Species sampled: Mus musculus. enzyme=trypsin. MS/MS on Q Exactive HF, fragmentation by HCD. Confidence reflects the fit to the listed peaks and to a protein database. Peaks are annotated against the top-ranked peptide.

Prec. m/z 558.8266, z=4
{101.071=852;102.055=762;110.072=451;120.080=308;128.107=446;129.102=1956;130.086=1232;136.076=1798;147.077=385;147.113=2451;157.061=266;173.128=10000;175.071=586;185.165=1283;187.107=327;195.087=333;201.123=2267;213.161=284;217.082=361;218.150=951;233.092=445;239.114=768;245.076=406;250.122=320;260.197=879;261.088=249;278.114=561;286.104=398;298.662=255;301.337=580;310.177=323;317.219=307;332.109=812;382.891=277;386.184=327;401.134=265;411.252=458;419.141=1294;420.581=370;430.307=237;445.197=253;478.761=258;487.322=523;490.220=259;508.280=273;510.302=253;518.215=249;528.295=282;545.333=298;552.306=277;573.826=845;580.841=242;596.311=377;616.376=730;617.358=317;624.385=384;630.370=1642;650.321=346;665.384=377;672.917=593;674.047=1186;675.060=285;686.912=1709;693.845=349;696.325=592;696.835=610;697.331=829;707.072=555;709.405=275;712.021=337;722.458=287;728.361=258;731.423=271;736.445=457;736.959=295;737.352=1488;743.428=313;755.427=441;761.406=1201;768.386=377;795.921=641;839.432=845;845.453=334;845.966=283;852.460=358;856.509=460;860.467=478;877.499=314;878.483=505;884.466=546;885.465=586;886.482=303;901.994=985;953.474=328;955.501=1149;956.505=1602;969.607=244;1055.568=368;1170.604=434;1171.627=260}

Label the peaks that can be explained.
y1: 147.113
y2: 218.150
y3: 317.219
y4: 430.307
y5: 545.333
y7: 761.406
y8: 860.467
y18+++: 674.047
y19+++: 707.072
b2: 213.161
b10++: 573.826
b10+++: 382.891
b11++: 630.370
b11+++: 420.581
b12++: 686.912
b13++: 736.445
b16++: 901.994
y1-H2O: 129.102
y1-NH3: 130.086
y2-NH3: 201.123
y5-NH3: 528.295
y9-NH3++: 478.761
a2: 185.165
int. SED: 332.109
E immonium: 102.055
H immonium: 110.072

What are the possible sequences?
LVHRDLAARNILVSEDLVAK 99%

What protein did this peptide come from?
Megakaryocyte-associated tyrosine-protein kinase (Matk, P41242), residues 346 to 365; the same sequence is also encoded elsewhere (other genes: 1).

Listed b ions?
b2, b10, b11, b12, b13 and b16.

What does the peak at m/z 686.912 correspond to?
You are looking at b12++ at m/z 686.912, which corresponds to the first 12 residues (LVHRDLAARNIL), charge 2+.

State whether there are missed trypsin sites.
2 (after R4 and R9).